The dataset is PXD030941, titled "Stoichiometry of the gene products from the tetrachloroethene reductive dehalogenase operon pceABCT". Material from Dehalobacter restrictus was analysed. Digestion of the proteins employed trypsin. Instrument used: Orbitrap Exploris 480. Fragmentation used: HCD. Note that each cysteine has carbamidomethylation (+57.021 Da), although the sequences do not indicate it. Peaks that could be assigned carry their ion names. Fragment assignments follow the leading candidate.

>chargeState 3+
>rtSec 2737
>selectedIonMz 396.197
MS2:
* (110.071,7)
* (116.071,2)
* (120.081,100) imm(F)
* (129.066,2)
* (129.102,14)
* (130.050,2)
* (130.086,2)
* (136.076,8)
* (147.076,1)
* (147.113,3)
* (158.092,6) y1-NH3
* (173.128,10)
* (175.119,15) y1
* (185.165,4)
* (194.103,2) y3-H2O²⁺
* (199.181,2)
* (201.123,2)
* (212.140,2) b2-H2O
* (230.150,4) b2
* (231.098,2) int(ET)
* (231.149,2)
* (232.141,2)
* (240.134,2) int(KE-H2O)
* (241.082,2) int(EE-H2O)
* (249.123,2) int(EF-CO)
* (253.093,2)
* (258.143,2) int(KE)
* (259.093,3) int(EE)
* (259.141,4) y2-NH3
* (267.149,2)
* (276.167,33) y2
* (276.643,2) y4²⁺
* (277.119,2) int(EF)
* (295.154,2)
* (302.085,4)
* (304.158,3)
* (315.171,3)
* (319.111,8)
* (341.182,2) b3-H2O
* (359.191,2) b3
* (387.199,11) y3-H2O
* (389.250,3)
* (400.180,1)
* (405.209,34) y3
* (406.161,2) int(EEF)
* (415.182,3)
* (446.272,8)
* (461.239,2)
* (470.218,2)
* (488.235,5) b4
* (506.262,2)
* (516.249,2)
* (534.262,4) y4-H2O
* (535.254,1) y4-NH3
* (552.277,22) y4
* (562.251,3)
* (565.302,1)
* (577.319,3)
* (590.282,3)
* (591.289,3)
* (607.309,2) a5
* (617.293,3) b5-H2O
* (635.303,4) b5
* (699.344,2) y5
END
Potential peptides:
- TKEEFFETR, almost certain, 98%
Mods: none | Theoretical neutral mass: 1185.5666 Da | Explained intensity: 69% | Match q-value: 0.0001 | Protein: ATP-binding cassette domain-containing protein (GQ588_01775, A0A857DFR1) | Organism: Dehalobacter restrictus | Residues whose order the peaks leave open: T1-K2